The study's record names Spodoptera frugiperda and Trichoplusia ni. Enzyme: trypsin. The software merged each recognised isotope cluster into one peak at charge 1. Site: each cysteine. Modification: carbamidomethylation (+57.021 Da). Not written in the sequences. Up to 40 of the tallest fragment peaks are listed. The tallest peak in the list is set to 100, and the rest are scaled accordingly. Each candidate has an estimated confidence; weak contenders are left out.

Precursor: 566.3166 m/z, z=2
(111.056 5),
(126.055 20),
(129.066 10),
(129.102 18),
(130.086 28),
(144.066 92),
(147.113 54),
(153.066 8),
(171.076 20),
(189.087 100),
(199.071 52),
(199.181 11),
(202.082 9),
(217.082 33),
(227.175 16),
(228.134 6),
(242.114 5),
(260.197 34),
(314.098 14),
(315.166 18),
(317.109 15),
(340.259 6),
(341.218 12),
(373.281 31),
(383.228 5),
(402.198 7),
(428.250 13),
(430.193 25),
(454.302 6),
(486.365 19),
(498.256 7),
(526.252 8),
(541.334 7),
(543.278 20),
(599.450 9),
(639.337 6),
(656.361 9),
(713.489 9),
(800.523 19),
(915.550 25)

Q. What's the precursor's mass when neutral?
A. Neutral mass: 1130.619 Da; formula: (m/z − 1.00728) × 2.

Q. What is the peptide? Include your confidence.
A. {"DTDSNLLLIK": "99%"}

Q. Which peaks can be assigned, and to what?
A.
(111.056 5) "?",
(126.055 20) "?",
(129.066 10) "?",
(129.102 18) "y1-H2O",
(130.086 28) "y1-NH3",
(144.066 92) "?",
(147.113 54) "y1",
(153.066 8) "?",
(171.076 20) "?",
(189.087 100) "a2",
(199.071 52) "b2-H2O",
(199.181 11) "int(LL-CO)",
(202.082 9) "int(SN)",
(217.082 33) "b2",
(227.175 16) "int(LL)",
(228.134 6) "int(NL)",
(242.114 5) "?",
(260.197 34) "y2",
(314.098 14) "b3-H2O",
(315.166 18) "int(SNL)",
(317.109 15) "int(DSN)",
(340.259 6) "int(LLL)",
(341.218 12) "int(NLL)",
(373.281 31) "y3",
(383.228 5) "?",
(402.198 7) "?",
(428.250 13) "int(SNLL)",
(430.193 25) "int(DSNL)",
(454.302 6) "int(NLLL)",
(486.365 19) "y4",
(498.256 7) "?",
(526.252 8) "?",
(541.334 7) "?",
(543.278 20) "?",
(599.450 9) "y5",
(639.337 6) "?",
(656.361 9) "?",
(713.489 9) "y6",
(800.523 19) "y7",
(915.550 25) "y8"

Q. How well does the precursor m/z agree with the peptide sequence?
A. From the calculated m/z, 566.3164, an error of +0.3 ppm follows.

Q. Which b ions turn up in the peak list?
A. b2.